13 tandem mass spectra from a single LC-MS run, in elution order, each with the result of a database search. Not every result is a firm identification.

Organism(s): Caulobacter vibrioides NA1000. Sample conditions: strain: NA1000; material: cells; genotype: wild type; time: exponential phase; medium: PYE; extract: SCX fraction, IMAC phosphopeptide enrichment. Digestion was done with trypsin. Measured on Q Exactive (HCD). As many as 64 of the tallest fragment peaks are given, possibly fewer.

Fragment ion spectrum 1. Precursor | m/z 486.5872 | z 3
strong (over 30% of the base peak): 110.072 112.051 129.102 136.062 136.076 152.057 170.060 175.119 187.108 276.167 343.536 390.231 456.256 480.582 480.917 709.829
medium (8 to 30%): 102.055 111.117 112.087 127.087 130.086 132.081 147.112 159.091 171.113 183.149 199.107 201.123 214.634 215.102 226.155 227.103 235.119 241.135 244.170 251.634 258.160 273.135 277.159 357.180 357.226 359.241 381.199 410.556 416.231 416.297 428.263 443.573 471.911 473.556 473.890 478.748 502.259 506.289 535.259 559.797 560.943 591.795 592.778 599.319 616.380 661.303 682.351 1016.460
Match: ENADRLTRPETR (90%)
Chemical formula: C58H100N22O22; Precursor mass error: +1.0 ppm; Residues the ladder does not order: N2-R8, P9-E10
Matched peaks:
175.119 → y1+
276.167 → y2+
502.259 → y4+
251.634 → y4++
443.573 → y11+++
478.748 → b8++
591.795 → b10++
506.289 → y8-NH3++
599.319 → y10-NH3++
102.055 → a1+
480.582 → precursor-H2O+++
112.087 → imm. R-NH3
480.917 → precursor-H2O+++ M+1

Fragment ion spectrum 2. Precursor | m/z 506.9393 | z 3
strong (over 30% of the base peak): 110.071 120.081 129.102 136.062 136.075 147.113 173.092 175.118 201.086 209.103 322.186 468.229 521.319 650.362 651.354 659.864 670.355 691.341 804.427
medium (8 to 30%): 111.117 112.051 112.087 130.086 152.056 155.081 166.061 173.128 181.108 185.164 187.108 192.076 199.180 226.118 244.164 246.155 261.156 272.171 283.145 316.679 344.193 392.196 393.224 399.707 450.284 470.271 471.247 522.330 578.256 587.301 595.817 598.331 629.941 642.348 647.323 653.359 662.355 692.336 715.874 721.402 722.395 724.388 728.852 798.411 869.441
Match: AELRAEQAEAFRK (99%)
Chemical formula: C65H107N21O21; Precursor mass error: +0.7 ppm; Residues the ladder does not order: L3-R4, A5-E6, F11-R12
Matched peaks:
147.113 → y1+
450.284 → y3+
521.319 → y4+
650.362 → y5+
721.402 → y6+
659.864 → y11++
724.388 → y12++
201.086 → b2+
470.271 → b4+
670.355 → b6+
798.411 → b7+
399.707 → b7++
869.441 → b8+
129.102 → y1-H2O+
130.086 → y1-NH3+
316.679 → y5-H2O++
651.354 → y11-NH3++
715.874 → y12-NH3++
173.092 → a2+
112.087 → imm. R-NH3
120.081 → imm. F

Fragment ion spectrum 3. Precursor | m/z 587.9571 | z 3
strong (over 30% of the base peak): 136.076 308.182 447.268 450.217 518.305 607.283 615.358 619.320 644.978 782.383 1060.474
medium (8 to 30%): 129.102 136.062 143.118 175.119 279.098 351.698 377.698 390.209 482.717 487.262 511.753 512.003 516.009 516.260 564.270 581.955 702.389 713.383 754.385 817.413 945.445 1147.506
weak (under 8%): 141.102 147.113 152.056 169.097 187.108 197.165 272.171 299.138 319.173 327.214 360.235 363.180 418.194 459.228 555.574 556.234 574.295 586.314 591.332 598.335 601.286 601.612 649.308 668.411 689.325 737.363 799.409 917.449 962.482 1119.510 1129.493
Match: GIRYEYYDSPASGRK (99%)
Chemical formula: C78H116N22O25; Precursor mass error: +0.7 ppm; Residues the ladder does not order: G1-R3, Y4-E5, G13-R14
Matched peaks:
147.113 → y1+
360.235 → y3+
447.268 → y4+
518.305 → y5+
615.358 → y6+
308.182 → y6++
702.389 → y7+
351.698 → y7++
817.413 → y8+
327.214 → b3+
619.320 → b5+
782.383 → b6+
945.445 → b7+
1060.474 → b8+
1147.506 → b9+
129.102 → y1-H2O+
598.335 → y6-NH3+
799.409 → y8-H2O+
1129.493 → b9-H2O+
143.118 → a2+
754.385 → a6+
917.449 → a7+
1119.510 → a9+
581.955 → precursor-H2O+++
141.102 → PA-CO internal
169.097 → PA internal
279.098 → YD internal
136.076 → imm. Y

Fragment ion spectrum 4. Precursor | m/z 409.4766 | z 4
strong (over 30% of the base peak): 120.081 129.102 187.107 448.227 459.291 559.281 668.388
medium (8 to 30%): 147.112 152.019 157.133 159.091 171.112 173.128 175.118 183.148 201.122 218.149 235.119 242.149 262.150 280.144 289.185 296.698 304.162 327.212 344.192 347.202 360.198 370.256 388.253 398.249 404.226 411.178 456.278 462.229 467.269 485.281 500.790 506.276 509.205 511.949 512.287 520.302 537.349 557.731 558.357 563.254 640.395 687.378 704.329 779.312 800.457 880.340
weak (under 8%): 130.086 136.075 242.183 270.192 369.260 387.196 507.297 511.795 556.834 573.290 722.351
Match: TERTFSIIKPDATR (99%)
Chemical formula: C71H119N21O23; Precursor mass error: -0.9 ppm; Residues the ladder does not order: E2-R3, T4-F5, S6-I7, A12-T13
Matched peaks:
175.118 → y1+
347.202 → y3+
462.229 → y4+
559.281 → y5+
280.144 → y5++
687.378 → y6+
344.192 → y6++
800.457 → y7+
500.790 → y9++
511.949 → y13+++
387.196 → b3+
704.329 → b6-H2O+
120.081 → imm. F
512.287 → y13+++ M+1
Probably mixed in: LVRPAMVAVAAK, charge 3, m/z 409.25; its peaks: y1+ 147.112, y2+ 218.149, y3+ 289.185, b3+ 369.260, y4+ 388.253, y5+ 459.291, b5+ 537.349, y6+ 558.357, b6+ 668.388

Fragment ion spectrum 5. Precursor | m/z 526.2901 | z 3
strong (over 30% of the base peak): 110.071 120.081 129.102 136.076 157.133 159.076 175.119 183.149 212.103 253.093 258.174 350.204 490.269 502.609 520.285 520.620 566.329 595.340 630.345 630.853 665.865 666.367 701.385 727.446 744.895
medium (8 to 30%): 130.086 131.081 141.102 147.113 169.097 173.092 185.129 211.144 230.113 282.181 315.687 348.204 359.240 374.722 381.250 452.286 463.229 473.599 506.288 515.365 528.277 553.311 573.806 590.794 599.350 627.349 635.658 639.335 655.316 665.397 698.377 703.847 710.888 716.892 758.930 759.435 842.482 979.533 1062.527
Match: ASAALDRYVDRLAR (99%)
Chemical formula: C67H113N23O21; Precursor mass error: +0.2 ppm; Residues the ladder does not order: A4-V9, L12-A13
Matched peaks:
175.119 → y1+
359.240 → y3+
258.174 → y4++
315.687 → y5++
473.599 → y12+++
502.609 → y13+++
159.076 → b2+
230.113 → b3+
1062.527 → b10+
573.806 → y9-NH3++
630.345 → y10-NH3++
665.865 → y11-NH3++
701.385 → y12-NH3++
744.895 → y13-NH3++
212.103 → b3-H2O+
131.081 → a2+
520.285 → precursor-H2O+++
520.620 → precursor-NH3+++
136.076 → imm. Y
630.853 → y10-NH3++ M+1
666.367 → y11-NH3++ M+1

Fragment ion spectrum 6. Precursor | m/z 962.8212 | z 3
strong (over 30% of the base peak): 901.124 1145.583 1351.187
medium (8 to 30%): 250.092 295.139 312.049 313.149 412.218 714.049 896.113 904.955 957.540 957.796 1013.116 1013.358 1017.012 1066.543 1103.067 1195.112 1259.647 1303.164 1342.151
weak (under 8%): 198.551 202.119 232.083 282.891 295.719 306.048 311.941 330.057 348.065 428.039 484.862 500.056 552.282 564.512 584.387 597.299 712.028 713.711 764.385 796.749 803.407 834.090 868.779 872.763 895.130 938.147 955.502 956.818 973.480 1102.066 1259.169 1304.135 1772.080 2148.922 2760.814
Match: GQPSQVSAVSHGSSTTRFDGINVINTAR (90%)
Chemical formula: C120H196N40O43; Precursor mass error: +1.3 ppm; Residues the ladder does not order: G1-Q2, S4-Q5, S10-H11, G12-D19, G20-R28
Matched peaks:
957.540 → y9+
904.955 → y17++
1017.012 → y19++
1066.543 → y20++
1102.066 → y21++
1145.583 → y22++
1195.112 → y23++
868.779 → y25+++
1351.187 → y26++
901.124 → y26+++
597.299 → b6+
956.818 → precursor-H2O+++
295.139 → QPS-H2O internal
313.149 → QPS internal
412.218 → PSQV internal

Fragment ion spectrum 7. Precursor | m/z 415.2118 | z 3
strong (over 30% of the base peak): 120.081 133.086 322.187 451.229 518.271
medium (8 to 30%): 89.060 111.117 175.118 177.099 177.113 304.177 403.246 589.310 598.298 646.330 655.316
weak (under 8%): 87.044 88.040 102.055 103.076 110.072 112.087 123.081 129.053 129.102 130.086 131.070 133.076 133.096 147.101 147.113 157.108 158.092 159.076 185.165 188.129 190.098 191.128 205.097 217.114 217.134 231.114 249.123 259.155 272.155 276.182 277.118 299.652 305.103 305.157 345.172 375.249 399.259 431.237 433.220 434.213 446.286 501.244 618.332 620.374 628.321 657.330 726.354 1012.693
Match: RFVDAGFEFR (99%)
Chemical formula: C58H82N16O15; Precursor mass error: -0.8 ppm; Residues the ladder does not order: R1-F2
Matched peaks:
175.118 → y1+
322.187 → y2+
451.229 → y3+
598.298 → y4+
299.652 → y4++
655.316 → y5+
726.354 → y6+
304.177 → b2+
403.246 → b3+
518.271 → b4+
589.310 → b5+
646.330 → b6+
157.108 → y1-H2O+
158.092 → y1-NH3+
305.157 → y2-NH3+
433.220 → y3-H2O+
217.114 → y3-H2O++
501.244 → b4-NH3+
628.321 → b6-H2O+
276.182 → a2+
375.249 → a3+
618.332 → a6+
205.097 → GF internal
249.123 → FE-CO internal
277.118 → FE internal
88.040 → imm. D
102.055 → imm. E
112.087 → imm. R-NH3
120.081 → imm. F

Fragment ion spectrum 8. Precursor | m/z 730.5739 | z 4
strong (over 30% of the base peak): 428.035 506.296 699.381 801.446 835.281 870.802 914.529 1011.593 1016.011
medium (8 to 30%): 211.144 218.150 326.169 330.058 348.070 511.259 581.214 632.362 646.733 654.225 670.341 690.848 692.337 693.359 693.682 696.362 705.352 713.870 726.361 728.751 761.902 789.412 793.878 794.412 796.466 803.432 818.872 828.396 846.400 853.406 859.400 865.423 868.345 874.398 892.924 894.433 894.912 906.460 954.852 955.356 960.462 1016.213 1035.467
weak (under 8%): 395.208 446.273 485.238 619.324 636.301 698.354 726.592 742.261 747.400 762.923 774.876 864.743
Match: ADMDDHAHHMMMMDAPAPLDANAIVAK (90%)
Chemical formula: C121H191N35O39S5; Precursor mass error: +0.8 ppm; Residues the ladder does not order: A1-M10, M12-D14, P16-A17, D20-V25, A26-K27
Matched peaks:
218.150 → y2+
801.446 → y8+
914.529 → y9+
1011.593 → y10+
506.296 → y10++
581.214 → b10++
646.733 → b11++
835.281 → b14++
870.802 → b15++
954.852 → b17++
211.144 → PL internal
326.169 → PLD internal

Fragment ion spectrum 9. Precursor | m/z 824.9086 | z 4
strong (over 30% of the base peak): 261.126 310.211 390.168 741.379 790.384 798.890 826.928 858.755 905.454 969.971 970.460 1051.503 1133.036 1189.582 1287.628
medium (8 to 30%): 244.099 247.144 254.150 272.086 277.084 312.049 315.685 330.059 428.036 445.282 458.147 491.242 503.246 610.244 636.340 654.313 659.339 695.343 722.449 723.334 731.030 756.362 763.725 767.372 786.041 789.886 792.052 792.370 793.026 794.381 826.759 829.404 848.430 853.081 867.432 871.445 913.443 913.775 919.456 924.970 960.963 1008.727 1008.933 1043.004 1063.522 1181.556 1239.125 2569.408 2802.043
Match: LM(+15.99)ELGYPVLYYENVDGGHAASANLAETARR (90%)
Chemical formula: C144H222N40O47S; Precursor mass error: +3.7 ppm; Residues the ladder does not order: L1-M2, G5-Y6, G16-R30
Matched peaks:
741.379 → y15++
798.890 → y16++
848.430 → y17++
905.454 → y18++
969.971 → y19++
1051.503 → y20++
1133.036 → y21++
1189.582 → y22++
1239.125 → y23++
1287.628 → y24++
858.755 → y24+++
261.126 → b2+
390.168 → b3+
503.246 → b4+
723.334 → b6+
919.456 → b8+
789.886 → y16-H2O++
790.384 → y16-NH3++
960.963 → y19-H2O++
1043.004 → y20-NH3++
659.339 → b6-CH4SO+
695.343 → a6+
277.084 → M(+15.99)E internal
310.211 → PVL internal
636.340 → PVLYY internal

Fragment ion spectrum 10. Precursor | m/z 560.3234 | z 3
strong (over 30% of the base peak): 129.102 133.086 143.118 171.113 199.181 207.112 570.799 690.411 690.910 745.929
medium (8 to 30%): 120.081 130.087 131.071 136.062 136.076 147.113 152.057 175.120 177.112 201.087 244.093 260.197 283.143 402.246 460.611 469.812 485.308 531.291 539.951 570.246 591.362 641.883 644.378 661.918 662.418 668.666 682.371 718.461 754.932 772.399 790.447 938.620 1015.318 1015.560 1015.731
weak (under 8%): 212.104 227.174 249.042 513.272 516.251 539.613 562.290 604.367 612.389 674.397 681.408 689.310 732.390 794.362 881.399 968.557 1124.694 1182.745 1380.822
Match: VAEPTGWALRLPQLK (90%)
Chemical formula: C78H127N21O20; Precursor mass error: -4.9 ppm; Residues the ladder does not order: A8-L11, P12-Q13
Matched peaks:
147.113 → y1+
260.197 → y2+
485.308 → y4+
938.620 → y8+
469.812 → y8++
1124.694 → y9+
591.362 → y10++
641.883 → y11++
690.411 → y12++
460.611 → y12+++
754.932 → y13++
790.447 → y14++
171.113 → b2+
129.102 → y1-H2O+
130.087 → y1-NH3+
681.408 → y12-H2O++
745.929 → y13-H2O++
143.118 → a2+
690.910 → y12++ M+1

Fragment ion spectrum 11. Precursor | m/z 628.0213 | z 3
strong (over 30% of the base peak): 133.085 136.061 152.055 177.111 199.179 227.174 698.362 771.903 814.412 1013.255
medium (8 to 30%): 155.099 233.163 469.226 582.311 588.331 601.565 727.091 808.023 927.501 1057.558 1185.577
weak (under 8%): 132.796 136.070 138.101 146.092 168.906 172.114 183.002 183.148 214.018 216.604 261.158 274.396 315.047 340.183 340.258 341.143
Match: ILIFPLEELPEMPRGK (90%)
Chemical formula: C88H144N20O23S; Precursor mass error: -0.7 ppm; Residues the ladder does not order: P5-L6, P10-E11, M12-K16
Matched peaks:
588.331 → y5+
814.412 → y7+
927.501 → y8+
1185.577 → y10+
698.362 → y12++
771.903 → y13++
227.174 → b2+
340.258 → b3+
199.179 → a2+
233.163 → IF-CO internal
261.158 → IF internal
340.183 → PLE internal
469.226 → PLEE internal
582.311 → PLEEL internal

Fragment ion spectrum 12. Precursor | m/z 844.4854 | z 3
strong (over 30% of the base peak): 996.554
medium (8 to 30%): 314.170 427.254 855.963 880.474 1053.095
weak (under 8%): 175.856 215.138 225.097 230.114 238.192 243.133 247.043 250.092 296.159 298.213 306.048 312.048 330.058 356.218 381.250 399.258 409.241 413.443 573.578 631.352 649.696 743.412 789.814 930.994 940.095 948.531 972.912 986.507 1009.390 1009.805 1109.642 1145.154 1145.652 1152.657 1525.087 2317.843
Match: EIALLPALPEAARPAFAGIAGVVER (60%)
Matched peaks:
855.963 → y17++
996.554 → y20++
1053.095 → y21++
1109.642 → y22++
1145.154 → y23++
243.133 → b2+
314.170 → b3+
427.254 → b4+
296.159 → b3-H2O+
409.241 → b4-H2O+
215.138 → a2+
399.258 → a4+
298.213 → IAL internal
1145.652 → y23++ M+1

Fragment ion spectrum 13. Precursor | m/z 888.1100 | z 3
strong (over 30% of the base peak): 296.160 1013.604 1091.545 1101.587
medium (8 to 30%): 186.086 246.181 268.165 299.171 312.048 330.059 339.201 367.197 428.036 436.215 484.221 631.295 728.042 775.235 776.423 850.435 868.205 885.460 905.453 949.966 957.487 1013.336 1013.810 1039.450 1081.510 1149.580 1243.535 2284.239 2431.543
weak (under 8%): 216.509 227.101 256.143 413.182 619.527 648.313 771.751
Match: (-17.03)-QALANPWEAFLEAHPVGSTVEGEVK (90%)
Chemical formula: C121H180N30O38; Precursor mass error: +0.3 ppm; Residues the ladder does not order: Q1-L3, P6-W7, A9-H14, P15-V16, G17-E23, V24-K25
Matched peaks:
246.181 → y2+
905.453 → y9+
1101.587 → y11+
885.460 → y17++
949.966 → y18++
1091.545 → y20++
296.160 → b3+
367.197 → b4+
268.165 → a3+
339.201 → a4+
186.086 → AN internal
299.171 → LAN internal
413.182 → PWE internal
484.221 → PWEA internal